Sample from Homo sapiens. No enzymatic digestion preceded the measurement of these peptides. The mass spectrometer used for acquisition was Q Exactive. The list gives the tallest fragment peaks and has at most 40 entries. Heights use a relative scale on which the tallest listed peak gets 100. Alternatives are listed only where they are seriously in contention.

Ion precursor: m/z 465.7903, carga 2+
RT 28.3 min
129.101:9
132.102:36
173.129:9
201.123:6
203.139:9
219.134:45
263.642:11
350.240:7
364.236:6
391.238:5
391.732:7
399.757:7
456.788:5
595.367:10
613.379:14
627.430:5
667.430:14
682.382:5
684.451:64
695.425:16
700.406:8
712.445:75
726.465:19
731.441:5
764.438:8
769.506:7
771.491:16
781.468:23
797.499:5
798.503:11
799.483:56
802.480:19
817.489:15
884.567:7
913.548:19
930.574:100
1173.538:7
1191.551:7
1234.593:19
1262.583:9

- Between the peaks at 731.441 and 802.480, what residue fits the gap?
  The match is alanine (A): gap 71.039, residue mass 71.037.

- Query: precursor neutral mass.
  Take the m/z, subtract 1.00728, multiply what remains by 2, and you get 929.566 Da.

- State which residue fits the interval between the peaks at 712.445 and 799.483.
  Observed difference: 87.038. Matching residue: serine (S). Residue mass: 87.032.

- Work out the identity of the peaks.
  [(132.102, "y1"), (219.134, "y2"), (731.441, "y7"), (802.480, "y8"), (613.379, "b6"), (712.445, "b7"), (799.483, "b8"), (201.123, "y2-H2O"), (595.367, "b6-H2O"), (695.425, "b7-NH3"), (781.468, "b8-H2O"), (391.238, "b8-H2O 2+"), (391.732, "b8-NH3 2+"), (684.451, "a7"), (456.788, "precursor-H2O 2+"), (930.574, "precursor")]

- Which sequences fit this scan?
  - KARLGSVSL (confidence 0.99)

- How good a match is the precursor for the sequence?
  The theoretical m/z is 465.7902, which gives an error of +0.2 ppm.